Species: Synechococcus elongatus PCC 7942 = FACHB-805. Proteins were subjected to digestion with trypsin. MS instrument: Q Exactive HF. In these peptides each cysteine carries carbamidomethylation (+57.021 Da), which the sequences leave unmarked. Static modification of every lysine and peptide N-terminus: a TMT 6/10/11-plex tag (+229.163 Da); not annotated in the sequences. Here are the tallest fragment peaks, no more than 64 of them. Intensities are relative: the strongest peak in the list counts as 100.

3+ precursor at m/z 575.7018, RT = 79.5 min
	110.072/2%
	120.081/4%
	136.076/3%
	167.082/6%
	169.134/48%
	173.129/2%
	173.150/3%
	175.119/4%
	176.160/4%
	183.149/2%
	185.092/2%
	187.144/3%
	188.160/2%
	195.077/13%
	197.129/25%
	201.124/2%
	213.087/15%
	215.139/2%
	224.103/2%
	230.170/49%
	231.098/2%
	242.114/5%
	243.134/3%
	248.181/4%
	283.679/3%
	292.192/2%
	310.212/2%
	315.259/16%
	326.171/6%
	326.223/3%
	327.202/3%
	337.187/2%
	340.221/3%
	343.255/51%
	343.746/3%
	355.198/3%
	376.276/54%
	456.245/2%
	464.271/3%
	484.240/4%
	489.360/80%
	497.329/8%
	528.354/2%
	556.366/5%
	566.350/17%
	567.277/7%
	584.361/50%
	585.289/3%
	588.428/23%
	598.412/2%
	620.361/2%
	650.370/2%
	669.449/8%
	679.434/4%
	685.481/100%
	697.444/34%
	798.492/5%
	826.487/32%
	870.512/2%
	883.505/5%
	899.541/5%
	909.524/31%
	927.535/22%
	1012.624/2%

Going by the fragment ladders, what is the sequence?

Neutral precursor mass: 1724.084 Da, from m/z 575.7018 at charge 3+.

y ions read from the C-terminal end; the starting point is water plus a proton (19.018):
y1 376.276: +357.258 = K(+229.16)
y2 489.360: +113.084 = L/I
y3 588.428: +99.068 = V
y4 685.481: +97.053 = P
Interval from the last y ion to the full peptide (MH+): 1039.61 = an unresolved gap

The b-ion series, read from the N-terminus, with a start of 1.007 (one proton):
b1 343.255: +342.248 = L/I with the terminal +229.16
b3 497.329: +154.074 = a gap consistent with G + P
b4 584.361: +87.032 = S
b5 697.444: +113.083 = L/I
b6 826.487: +129.043 = E
b7 927.535: +101.048 = T

Given the precursor mass, the b ion at 927.535 and the y ion at 685.481 break bonds that are 113.08 apart: L/I

These singly charged ions give only part of the sequence: L[gap 154.074]SLETLPVLK. Each L may be isoleucine.

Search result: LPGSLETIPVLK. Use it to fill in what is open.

PG accounts for the 154.074 gap (calc. 154.074).
Peptide mass: 1724.085 Da (calculated).

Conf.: almost certain
Explained peaks: internal PV-CO at 169.134, internal SL-CO at 173.129, internal TI-CO at 187.144, internal PV at 197.129, internal SL at 201.124, internal ET-H2O at 213.087, internal TI at 215.139, internal PGS-H2O at 224.103, tag ion at 230.170, internal ET at 231.098, internal PGS at 242.114, internal LE at 243.134, internal IPV at 310.212, a1 at 315.259, b1 at 343.255, internal PGSL at 355.198, y1 at 376.276, internal PGSLE at 484.240, y2 at 489.360, b3 at 497.329, a4 at 556.366, b4-H2O at 566.350, b4 at 584.361, internal PGSLET at 585.289, y3 at 588.428, a5 at 669.449, b5-H2O at 679.434, y4 at 685.481, b5 at 697.444, a6 at 798.492, b6 at 826.487, a7 at 899.541, b7-H2O at 909.524, b7 at 927.535